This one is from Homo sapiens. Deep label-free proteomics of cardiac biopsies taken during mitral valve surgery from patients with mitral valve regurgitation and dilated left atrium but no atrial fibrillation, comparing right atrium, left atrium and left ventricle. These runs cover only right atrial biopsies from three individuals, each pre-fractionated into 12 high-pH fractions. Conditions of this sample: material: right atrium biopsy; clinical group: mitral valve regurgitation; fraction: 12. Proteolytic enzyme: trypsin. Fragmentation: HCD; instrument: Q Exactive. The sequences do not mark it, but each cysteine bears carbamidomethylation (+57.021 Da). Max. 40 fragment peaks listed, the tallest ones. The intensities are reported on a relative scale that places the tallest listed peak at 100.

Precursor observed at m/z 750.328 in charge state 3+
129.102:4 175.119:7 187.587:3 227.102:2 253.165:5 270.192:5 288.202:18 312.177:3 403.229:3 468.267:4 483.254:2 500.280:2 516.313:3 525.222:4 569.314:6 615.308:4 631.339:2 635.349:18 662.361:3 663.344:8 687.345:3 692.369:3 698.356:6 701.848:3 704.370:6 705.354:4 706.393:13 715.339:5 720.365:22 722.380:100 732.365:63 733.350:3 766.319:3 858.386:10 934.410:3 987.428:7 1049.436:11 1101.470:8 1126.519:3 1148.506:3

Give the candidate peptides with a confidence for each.
ASDDGTKCVDVNECETGVHR
Posterior probability: 0.90

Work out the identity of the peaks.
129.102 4 n/a
175.119 7 y_1
187.587 3 n/a
227.102 2 n/a
253.165 5 n/a
270.192 5 n/a
288.202 18 n/a
312.177 3 y_2
403.229 3 n/a
468.267 4 y_4
483.254 2 n/a
500.280 2 n/a
516.313 3 n/a
525.222 4 n/a
569.314 6 y_5
615.308 4 n/a
631.339 2 n/a
635.349 18 n/a
662.361 3 n/a
663.344 8 n/a
687.345 3 n/a
692.369 3 n/a
698.356 6 y_6
701.848 3 n/a
704.370 6 n/a
705.354 4 n/a
706.393 13 n/a
715.339 5 n/a
720.365 22 n/a
722.380 100 n/a
732.365 63 n/a
733.350 3 n/a
766.319 3 n/a
858.386 10 y_7
934.410 3 n/a
987.428 7 y_8
1049.436 11 n/a
1101.470 8 y_9
1126.519 3 n/a
1148.506 3 n/a